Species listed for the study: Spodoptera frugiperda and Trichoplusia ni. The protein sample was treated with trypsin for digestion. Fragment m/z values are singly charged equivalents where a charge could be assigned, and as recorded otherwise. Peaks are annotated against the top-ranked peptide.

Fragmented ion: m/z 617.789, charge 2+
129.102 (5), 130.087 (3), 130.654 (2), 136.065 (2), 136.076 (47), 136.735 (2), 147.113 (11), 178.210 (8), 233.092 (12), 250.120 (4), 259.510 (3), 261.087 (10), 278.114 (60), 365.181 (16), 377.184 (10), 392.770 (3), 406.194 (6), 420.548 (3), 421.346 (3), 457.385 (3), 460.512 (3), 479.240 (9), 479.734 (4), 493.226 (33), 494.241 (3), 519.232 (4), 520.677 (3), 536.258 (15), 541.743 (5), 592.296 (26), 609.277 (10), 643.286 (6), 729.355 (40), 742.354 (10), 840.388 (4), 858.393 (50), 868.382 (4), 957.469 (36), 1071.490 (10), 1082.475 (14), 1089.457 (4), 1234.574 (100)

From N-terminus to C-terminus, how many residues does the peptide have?
11 residues long.

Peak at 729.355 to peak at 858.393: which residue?
A difference of 129.038 is observed; it matches glutamate (E), residue mass 129.043.

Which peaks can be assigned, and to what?
y1 +K at 147.11, y4 +SGD at 406.19, y5 +S at 493.23, y6 +V at 592.30, y7 +H at 729.36, y7++ at 365.18, y8 +E at 858.39, y9 +V at 957.47, y9++ at 479.24, y10++ +N at 536.26, b2 +YN at 278.11, b3 +V at 377.18, b5 +EH at 643.29, b6 +V at 742.35, y1-H2O at 129.10, y1-NH3 at 130.09, y8-H2O at 840.39, b2-NH3 at 261.09, a2 at 250.12, parent-NH3++ at 609.28, parent at 1234.57, immonium Y at 136.08

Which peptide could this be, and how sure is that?
  YNVEHVSSGDK [secure, 99%]